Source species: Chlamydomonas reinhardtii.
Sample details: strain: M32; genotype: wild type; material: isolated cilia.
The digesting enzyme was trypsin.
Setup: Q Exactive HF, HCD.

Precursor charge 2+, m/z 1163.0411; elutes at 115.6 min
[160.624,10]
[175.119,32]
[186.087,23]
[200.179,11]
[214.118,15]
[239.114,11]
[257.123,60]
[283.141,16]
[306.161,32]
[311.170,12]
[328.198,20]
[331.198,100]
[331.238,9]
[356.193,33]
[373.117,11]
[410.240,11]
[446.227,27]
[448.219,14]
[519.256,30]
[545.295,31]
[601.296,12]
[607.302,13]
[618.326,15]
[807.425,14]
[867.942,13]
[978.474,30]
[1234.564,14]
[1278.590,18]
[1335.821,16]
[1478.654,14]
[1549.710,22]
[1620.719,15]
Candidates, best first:
#1 VNQPEHAAAEGQDWFAQDVGR - high
Modified residues: none
Precursor mass error: +4.6 ppm
Matched intensity: 21%
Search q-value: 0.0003
Protein: Dynein axonemal heavy chain 7 (CHLRE_05g244250v5, A0A2K3DSC5)
Measured neutral mass: 2324.068 Da
Specificity: one end was not made by the enzyme
Assignments:
- y1, 175.119
- b2, 214.118
- y8, 978.474
- y11, 1278.590
- y13, 1478.654
- y14, 1549.710
- y15, 1620.719